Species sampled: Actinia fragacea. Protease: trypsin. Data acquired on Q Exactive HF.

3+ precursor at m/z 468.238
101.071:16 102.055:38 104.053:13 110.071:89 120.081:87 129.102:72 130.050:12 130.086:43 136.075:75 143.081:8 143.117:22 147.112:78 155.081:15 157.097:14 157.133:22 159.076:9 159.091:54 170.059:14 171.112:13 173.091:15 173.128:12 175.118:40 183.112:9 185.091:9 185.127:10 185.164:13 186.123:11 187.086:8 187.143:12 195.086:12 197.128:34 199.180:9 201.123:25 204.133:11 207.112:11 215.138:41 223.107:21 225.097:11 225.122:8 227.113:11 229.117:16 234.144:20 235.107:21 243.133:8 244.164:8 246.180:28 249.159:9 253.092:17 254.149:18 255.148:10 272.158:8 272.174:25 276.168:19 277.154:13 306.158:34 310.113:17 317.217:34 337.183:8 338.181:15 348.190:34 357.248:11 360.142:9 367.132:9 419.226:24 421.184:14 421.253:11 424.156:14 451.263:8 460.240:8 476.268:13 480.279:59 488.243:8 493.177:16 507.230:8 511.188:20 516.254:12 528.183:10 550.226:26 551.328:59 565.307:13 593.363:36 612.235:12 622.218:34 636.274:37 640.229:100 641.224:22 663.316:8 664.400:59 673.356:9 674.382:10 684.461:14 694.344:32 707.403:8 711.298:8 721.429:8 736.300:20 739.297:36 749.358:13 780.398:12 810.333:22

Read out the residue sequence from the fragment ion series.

For precursor m/z 468.238 and charge 3+: neutral mass 1401.692 Da.

In the y series, reading runs from the C-terminus and begins at water plus a proton (19.018):
y1 147.112: +128.094 = K
y2 246.180: +99.068 = V
y3 317.217: +71.037 = A
y4 480.279: +163.062 = Y
y5 593.363: +113.084 = L/I
y6 664.400: +71.037 = A
MH+ minus the last y ion: 738.30 = a stretch of undetermined residues

The b-ion series, read from the N-terminus, with a start of 1.007 (one proton):
b? 310.113: +309.106 = a stretch of undetermined residues
b? 367.132: +57.019 = G
b? 424.156: +57.024 = G
b? 511.188: +87.032 = S
b? 640.229: +129.041 = E
b? 739.297: +99.068 = V
b? 810.333: +71.036 = A

Putting the steps together: [309.106]GGSEVALYAVK. This is not a full sequence. Leu and Ile weigh the same, so both are written L.

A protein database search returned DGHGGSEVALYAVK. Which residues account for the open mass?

309.106: DGH, 309.107 by calculation
Calculated mass 1401.689 Da; observed 1401.692 Da.

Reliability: 99%
Ion assignments: 147.112: y1, 246.180: y2, 317.217: y3, 480.279: y4, 593.363: y5, 664.400: y6, 310.113: b3, 367.132: b4, 424.156: b5, 511.188: b6, 640.229: b7, 739.297: b8, 810.333: b9, 129.102: y1-H2O, 130.086: y1-NH3, 493.177: b6-H2O, 622.218: b7-H2O, 612.235: a7, 711.298: a8, 348.190: int ALY, 419.226: int ALYA, 102.055: imm(E), 110.071: imm(H), 136.075: imm(Y)